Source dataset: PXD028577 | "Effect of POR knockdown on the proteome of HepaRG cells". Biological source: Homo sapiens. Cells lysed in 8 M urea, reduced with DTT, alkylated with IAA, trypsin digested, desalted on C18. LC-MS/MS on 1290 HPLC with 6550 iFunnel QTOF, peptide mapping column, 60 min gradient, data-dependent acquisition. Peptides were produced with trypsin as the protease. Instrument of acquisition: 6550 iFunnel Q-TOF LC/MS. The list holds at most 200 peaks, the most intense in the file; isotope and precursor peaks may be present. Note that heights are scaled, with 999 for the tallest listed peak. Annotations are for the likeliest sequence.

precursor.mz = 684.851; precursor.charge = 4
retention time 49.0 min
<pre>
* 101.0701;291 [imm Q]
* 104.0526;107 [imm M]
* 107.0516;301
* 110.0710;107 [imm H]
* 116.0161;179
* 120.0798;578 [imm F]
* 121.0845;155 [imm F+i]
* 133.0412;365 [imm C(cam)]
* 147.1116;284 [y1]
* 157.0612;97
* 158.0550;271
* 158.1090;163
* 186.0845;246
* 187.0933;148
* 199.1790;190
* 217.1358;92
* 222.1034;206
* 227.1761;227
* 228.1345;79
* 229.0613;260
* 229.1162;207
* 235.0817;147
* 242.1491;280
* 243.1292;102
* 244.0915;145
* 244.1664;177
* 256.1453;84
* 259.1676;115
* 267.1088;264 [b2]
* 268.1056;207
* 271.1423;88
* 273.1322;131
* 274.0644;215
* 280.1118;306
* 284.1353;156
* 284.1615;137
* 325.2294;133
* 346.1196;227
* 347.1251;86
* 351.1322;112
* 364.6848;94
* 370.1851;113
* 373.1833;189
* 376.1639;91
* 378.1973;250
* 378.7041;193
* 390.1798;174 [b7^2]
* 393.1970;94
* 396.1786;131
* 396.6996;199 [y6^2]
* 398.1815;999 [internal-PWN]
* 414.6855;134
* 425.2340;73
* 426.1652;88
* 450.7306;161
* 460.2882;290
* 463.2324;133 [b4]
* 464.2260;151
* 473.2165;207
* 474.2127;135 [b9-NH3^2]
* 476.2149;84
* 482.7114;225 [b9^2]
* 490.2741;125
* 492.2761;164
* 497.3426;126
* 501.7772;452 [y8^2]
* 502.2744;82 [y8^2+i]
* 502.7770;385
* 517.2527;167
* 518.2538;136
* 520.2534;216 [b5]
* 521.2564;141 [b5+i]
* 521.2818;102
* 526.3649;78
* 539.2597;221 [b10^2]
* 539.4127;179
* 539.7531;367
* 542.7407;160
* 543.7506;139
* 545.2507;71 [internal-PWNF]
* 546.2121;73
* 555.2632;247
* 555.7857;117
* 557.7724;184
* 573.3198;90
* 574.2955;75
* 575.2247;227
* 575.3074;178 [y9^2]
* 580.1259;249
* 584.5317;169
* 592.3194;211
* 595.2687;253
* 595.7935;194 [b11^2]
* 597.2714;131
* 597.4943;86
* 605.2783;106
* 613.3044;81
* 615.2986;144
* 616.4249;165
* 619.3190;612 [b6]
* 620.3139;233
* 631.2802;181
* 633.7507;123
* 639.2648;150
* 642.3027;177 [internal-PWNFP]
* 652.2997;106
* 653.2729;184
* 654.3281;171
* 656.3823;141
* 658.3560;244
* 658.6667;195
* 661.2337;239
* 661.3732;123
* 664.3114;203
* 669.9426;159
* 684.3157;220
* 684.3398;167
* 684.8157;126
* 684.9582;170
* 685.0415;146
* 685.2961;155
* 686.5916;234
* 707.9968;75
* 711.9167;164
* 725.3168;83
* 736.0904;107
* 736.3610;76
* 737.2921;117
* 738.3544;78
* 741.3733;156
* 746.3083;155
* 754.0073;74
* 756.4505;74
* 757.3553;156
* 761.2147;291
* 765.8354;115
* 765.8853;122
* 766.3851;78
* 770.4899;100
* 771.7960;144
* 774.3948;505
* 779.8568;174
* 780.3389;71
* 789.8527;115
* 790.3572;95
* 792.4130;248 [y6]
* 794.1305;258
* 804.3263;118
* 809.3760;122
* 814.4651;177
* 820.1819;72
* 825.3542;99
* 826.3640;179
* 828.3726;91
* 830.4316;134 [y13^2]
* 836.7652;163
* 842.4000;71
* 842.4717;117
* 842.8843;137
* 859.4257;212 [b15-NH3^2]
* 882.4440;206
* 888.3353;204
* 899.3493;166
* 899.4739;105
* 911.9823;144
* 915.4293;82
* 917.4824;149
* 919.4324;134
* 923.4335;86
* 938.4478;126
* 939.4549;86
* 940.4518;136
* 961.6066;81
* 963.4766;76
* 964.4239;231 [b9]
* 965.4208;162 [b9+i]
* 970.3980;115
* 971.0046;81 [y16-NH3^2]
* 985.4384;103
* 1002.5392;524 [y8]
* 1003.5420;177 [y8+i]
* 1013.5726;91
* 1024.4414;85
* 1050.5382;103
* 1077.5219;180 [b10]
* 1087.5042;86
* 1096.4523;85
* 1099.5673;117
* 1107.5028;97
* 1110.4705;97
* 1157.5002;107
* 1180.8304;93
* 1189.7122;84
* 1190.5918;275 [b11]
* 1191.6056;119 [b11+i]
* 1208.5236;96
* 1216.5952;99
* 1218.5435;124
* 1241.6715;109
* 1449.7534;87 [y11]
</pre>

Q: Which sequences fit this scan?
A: {"HEPVGVC[Carbamidomethyl]GQIIPWNFPLLM[Oxidation]QAWK": "98%"}

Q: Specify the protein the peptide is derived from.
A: Aldehyde dehydrogenase, mitochondrial (ALDH2, P05091), residues 173 to 195.